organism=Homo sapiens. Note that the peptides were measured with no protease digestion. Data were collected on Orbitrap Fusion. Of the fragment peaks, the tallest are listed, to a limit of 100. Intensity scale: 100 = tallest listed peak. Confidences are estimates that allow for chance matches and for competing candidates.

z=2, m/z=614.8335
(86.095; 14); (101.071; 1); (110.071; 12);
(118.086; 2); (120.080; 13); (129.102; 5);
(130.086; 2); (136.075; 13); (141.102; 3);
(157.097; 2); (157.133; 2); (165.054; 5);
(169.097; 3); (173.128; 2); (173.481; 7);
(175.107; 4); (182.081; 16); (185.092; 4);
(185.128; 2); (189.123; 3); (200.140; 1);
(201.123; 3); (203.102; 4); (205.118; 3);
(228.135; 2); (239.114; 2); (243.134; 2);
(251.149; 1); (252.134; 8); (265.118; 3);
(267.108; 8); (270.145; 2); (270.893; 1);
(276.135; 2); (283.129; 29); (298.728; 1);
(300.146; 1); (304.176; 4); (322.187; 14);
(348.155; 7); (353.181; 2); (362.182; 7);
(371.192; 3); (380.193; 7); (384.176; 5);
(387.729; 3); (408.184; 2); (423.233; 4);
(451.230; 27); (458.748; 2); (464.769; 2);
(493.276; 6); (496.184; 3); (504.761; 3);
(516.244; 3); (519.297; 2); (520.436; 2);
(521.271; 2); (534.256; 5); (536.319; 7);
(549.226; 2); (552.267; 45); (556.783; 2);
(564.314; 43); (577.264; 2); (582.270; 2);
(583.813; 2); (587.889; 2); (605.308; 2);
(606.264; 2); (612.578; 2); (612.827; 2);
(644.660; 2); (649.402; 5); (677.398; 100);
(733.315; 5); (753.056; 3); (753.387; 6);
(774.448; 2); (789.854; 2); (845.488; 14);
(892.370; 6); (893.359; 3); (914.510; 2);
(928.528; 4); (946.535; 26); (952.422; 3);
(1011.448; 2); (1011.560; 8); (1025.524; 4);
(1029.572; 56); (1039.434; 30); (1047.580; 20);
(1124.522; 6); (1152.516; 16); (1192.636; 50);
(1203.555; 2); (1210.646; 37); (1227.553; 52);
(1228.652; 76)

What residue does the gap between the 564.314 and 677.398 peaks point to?
Measured gap 113.084 versus residue mass 113.084: a match to leucine or isoleucine (L/I).

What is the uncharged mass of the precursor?
Using (m/z − 1.00728) × 2, the mass is 1227.652 Da.

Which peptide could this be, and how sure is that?
ALHELIPATTY
Reliability: 99%

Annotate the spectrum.
677.398 = b6; 1228.652 = precursor; 1029.572 = b10-H2O; 552.267 = y5; 564.314 = b5; 283.129 = y2; 451.230 = b4; 946.535 = b9; 1047.580 = b10; 182.081 = y1; 845.488 = b8; 322.187 = b3; 86.095 = imm(L/I); 136.075 = imm(Y); 110.071 = imm(H); 267.108 = int. HE; 252.134 = int. PAT-H2O; 536.319 = a5; 362.182 = int. LHE-H2O; 380.193 = int. LHE; 493.276 = int. LHEL; 384.176 = y3; 649.402 = a6; 534.256 = y5-H2O; 203.102 = int. TT; 185.092 = int. TT-H2O; 423.233 = a4; 928.528 = b9-H2O; 304.176 = b3-H2O; 175.107 = int. TT-CO; 169.097 = int. PA; 265.118 = y2-H2O; 387.729 = b7²⁺; 141.102 = int. PA-CO; 371.192 = int. PATT; 774.448 = b7; 239.114 = int. HE-CO; 270.145 = int. PAT; 157.133 = a2; 243.134 = int. EL; 185.128 = b2; 464.769 = b9-H2O²⁺; 251.149 = int. LH

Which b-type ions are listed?
b2, b3, b4, b5, b6, b7, b8, b9 and b10.

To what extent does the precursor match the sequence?
The computed m/z is 614.8322; the error is therefore +2.0 ppm.

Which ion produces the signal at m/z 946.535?
Ion: b9. m/z: 946.535. Corresponds to the first 9 residues (ALHELIPAT), charge 1+.